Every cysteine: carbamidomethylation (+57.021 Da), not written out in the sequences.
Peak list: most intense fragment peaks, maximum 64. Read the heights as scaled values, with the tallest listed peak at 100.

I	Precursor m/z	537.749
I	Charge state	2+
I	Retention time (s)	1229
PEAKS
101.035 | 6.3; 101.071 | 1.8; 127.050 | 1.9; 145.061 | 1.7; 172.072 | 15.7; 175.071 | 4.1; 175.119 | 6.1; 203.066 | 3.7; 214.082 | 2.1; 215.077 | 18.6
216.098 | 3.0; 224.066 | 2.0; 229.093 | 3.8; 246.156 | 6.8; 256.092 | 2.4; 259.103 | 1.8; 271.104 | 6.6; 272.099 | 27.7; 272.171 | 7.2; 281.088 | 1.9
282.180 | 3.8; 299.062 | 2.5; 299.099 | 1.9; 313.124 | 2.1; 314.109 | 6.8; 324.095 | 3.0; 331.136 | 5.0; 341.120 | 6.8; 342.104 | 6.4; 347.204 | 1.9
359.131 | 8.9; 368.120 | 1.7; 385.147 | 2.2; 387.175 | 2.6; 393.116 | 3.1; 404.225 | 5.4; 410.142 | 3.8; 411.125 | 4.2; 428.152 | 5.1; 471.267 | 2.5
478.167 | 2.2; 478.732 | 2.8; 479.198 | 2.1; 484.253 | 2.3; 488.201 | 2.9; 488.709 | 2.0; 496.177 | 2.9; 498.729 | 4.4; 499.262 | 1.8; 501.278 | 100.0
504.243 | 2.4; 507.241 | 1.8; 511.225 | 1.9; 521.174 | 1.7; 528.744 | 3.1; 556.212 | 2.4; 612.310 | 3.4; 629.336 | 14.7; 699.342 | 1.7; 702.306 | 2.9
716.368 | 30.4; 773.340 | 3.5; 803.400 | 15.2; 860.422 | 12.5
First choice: (+43.01)-GNGSSQPGTAR (very strong)
Formula: C40H67N17O18; Share of listed intensity explained: 76%; Protein match: Ras-related protein Rab-21 (RAB21, Q9UL25); Position in protein: 192-202; Organism: Homo sapiens
Fragment assignments: y5 at 501.278; y7 at 716.368; b3 at 272.099; b2 at 215.077; internal-NG at 172.072; y8 at 803.400; y6 at 629.336; y9 at 860.422; b4 at 359.131; y2 at 246.156; b4-H2O at 341.120; b4-NH3 at 342.104; b1 at 101.035; y1 at 175.119; y4 at 404.225; b5-H2O at 428.152; a4 at 331.136; internal-SS at 175.071; y6-NH3 at 612.310; precursor-H2O++ at 528.744; internal-SQ at 216.098; y10-H2O++ at 478.732; b6-H2O at 556.212; y5-NH3 at 484.253; internal-GS-H2O at 127.050; y3 at 347.204; imm(Q) at 101.071; internal-NGS at 259.103; internal-GS at 145.061; y7-NH3 at 699.342

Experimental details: The sample originates from Homo sapiens. Conditions of this sample: material: cells; strain: 143B.TK- and its rho0 derivative (mixed); method: SILAC labelling, Q Exactive; silac mix: rho0 cells versus parental 143B.TK- cells. The proteins had been digested by trypsin. Fragmentation | HCD.